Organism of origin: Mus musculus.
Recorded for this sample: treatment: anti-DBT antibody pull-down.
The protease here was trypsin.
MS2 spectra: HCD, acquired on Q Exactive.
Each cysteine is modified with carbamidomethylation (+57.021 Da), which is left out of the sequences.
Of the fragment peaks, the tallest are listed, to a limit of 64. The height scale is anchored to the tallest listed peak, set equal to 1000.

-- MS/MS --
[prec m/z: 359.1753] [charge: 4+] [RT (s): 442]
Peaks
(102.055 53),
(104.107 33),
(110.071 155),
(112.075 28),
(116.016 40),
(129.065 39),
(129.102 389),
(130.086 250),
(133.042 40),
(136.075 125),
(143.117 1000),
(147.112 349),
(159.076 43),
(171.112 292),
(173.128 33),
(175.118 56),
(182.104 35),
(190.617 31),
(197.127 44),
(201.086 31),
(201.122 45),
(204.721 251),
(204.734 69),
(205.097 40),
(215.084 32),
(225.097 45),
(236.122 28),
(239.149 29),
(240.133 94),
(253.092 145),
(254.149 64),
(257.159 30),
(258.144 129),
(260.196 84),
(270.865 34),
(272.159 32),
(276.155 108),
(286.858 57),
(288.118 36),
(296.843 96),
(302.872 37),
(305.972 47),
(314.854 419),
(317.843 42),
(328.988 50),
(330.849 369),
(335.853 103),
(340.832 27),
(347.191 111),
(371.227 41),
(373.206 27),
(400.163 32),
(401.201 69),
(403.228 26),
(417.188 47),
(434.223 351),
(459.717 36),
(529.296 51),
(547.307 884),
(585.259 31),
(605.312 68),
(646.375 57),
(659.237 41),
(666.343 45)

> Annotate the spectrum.
129.102 is y_1-18, 147.112 is y_1, 130.086 is y_1-17, 110.071 is imm H, 136.075 is imm Y, 240.133 is b_2-17, 260.196 is y_2, 102.055 is imm E, 417.188 is b_3, 666.343 is y_5, 371.227 is y_3-18, 133.042 is imm C(cam), 459.717 is y_7^2, 400.163 is b_3-17, 257.159 is b_2, 239.149 is b_2-18

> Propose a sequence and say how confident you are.
- KQCVDHYNEIK (99%)

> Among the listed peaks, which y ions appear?
y1, y2, y5 and y7.

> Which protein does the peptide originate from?
NADH dehydrogenase [ubiquinone] 1 alpha subcomplex subunit 10, mitochondrial (Ndufa10, Q99LC3), residues 181 to 191.